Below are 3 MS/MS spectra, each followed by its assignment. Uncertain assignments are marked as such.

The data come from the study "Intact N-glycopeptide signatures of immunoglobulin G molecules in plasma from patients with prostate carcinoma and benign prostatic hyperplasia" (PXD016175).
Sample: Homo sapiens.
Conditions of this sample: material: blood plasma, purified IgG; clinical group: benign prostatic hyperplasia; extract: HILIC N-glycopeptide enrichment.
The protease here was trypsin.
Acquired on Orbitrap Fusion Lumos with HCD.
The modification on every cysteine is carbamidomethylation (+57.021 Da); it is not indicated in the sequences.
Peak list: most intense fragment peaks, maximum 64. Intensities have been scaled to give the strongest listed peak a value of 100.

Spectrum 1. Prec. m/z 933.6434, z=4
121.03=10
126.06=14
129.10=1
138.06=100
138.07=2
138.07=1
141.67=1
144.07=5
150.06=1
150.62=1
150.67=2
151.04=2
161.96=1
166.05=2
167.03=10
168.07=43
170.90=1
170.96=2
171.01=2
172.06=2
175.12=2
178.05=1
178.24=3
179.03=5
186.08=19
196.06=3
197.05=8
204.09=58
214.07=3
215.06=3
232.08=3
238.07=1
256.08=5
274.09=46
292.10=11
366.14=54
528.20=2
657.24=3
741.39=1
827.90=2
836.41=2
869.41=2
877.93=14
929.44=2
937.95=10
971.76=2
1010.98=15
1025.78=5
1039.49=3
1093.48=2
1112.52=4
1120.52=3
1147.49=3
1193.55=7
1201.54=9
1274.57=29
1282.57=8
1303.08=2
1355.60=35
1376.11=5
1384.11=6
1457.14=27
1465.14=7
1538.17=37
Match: no confident match

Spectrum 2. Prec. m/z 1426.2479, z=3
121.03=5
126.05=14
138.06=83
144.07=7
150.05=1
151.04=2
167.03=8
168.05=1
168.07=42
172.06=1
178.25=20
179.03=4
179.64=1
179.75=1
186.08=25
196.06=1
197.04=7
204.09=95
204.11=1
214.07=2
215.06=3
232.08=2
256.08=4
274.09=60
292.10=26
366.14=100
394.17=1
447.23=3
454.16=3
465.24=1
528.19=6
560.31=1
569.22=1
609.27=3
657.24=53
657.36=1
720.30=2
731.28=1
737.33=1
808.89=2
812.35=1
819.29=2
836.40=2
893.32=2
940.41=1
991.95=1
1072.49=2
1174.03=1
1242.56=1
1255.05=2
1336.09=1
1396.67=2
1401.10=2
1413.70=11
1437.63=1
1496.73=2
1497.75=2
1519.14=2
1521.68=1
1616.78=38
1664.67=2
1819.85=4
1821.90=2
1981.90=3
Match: ITYSIVQTN(HexNAc5Hex6NeuAc3)CSK selected as M+2, highly likely
Formula: C169H276N24O100S; Explained intensity: 83%; Cleavages seen: 5 of 11; Taxon: Homo sapiens; Residues whose order the peaks leave open: I1-S4, T8-N9, C10-K12
Assignments:
121.03=5 "?"
126.05=14 "?"
138.06=83 "ox HexNAc fragment"
144.07=7 "ox HexNAc fragment"
150.05=1 "?"
151.04=2 "?"
167.03=8 "?"
168.05=1 "?"
168.07=42 "ox HexNAc-2H2O"
172.06=1 "?"
178.25=20 "?"
179.03=4 "?"
179.64=1 "?"
179.75=1 "?"
186.08=25 "ox HexNAc-H2O"
196.06=1 "?"
197.04=7 "?"
204.09=95 "ox HexNAc"
204.11=1 "?"
214.07=2 "?"
215.06=3 "?"
232.08=2 "?"
256.08=4 "?"
274.09=60 "ox NeuAc-H2O"
292.10=26 "ox NeuAc"
366.14=100 "ox HexHexNAc"
394.17=1 "y3"
447.23=3 "b4-H2O"
454.16=3 "?"
465.24=1 "b4"
528.19=6 "ox Hex2HexNAc"
560.31=1 "b5-H2O"
569.22=1 "?"
609.27=3 "y5"
657.24=53 "ox HexHexNAcNeuAc"
657.36=1 "?"
720.30=2 "y6-NH3"
731.28=1 "?"
737.33=1 "y6"
808.89=2 "Y1^2"
812.35=1 "?"
819.29=2 "?"
836.40=2 "y7"
893.32=2 "?"
940.41=1 "?"
991.95=1 "?"
1072.49=2 "Y4^2"
1174.03=1 "?"
1242.56=1 "?"
1255.05=2 "?"
1336.09=1 "?"
1396.67=2 "?"
1401.10=2 "?"
1413.70=11 "Y0"
1437.63=1 "?"
1496.73=2 "?"
1497.75=2 "?"
1519.14=2 "?"
1521.68=1 "?"
1616.78=38 "Y1"
1664.67=2 "?"
1819.85=4 "Y2"
1821.90=2 "?"
1981.90=3 "Y3"

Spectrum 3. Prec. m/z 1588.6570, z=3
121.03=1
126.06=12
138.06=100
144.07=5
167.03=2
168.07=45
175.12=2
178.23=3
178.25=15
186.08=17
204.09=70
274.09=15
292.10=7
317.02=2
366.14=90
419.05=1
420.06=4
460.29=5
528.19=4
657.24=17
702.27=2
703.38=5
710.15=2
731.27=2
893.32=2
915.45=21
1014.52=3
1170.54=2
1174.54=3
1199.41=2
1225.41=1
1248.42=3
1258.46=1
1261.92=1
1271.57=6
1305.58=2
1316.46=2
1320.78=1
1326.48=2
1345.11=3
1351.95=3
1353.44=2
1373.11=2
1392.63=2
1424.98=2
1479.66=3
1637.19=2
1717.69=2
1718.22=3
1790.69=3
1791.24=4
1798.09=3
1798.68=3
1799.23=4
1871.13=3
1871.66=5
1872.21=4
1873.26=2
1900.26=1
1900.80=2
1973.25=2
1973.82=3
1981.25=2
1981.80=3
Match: GLTFQQN(HexNAc5Hex6Fuc1NeuAc1)ASSMCVPDQDTAIR, highly likely
Formula: C189H307N35O102S2; Error: +2.9 ppm; Explained intensity: 78%; Cleavages seen: 9 of 20; Residues whose order the peaks leave open: G1-A8, P14-D15, Q16-D17, T18-I20
Assignments:
121.03=1 "?"
126.06=12 "?"
138.06=100 "ox HexNAc fragment"
144.07=5 "ox HexNAc fragment"
167.03=2 "?"
168.07=45 "ox HexNAc-2H2O"
175.12=2 "y1"
178.23=3 "?"
178.25=15 "?"
186.08=17 "ox HexNAc-H2O"
204.09=70 "ox HexNAc"
274.09=15 "ox NeuAc-H2O"
292.10=7 "ox NeuAc"
317.02=2 "?"
366.14=90 "ox HexHexNAc"
419.05=1 "?"
420.06=4 "?"
460.29=5 "y4"
528.19=4 "ox Hex2HexNAc"
657.24=17 "ox HexHexNAcNeuAc"
702.27=2 "?"
703.38=5 "y6"
710.15=2 "?"
731.27=2 "?"
893.32=2 "?"
915.45=21 "y8"
1014.52=3 "y9"
1170.54=2 "?"
1174.54=3 "y10"
1199.41=2 "?"
1225.41=1 "?"
1248.42=3 "?"
1258.46=1 "?"
1261.92=1 "?"
1271.57=6 "Y1^2"
1305.58=2 "y11"
1316.46=2 "?"
1320.78=1 "?"
1326.48=2 "?"
1345.11=3 "?"
1351.95=3 "?"
1353.44=2 "?"
1373.11=2 "Y2^2"
1392.63=2 "y12"
1424.98=2 "?"
1479.66=3 "y13"
1637.19=2 "?"
1717.69=2 "?"
1718.22=3 "?"
1790.69=3 "?"
1791.24=4 "?"
1798.09=3 "?"
1798.68=3 "?"
1799.23=4 "?"
1871.13=3 "?"
1871.66=5 "?"
1872.21=4 "?"
1873.26=2 "?"
1900.26=1 "?"
1900.80=2 "?"
1973.25=2 "?"
1973.82=3 "?"
1981.25=2 "?"
1981.80=3 "?"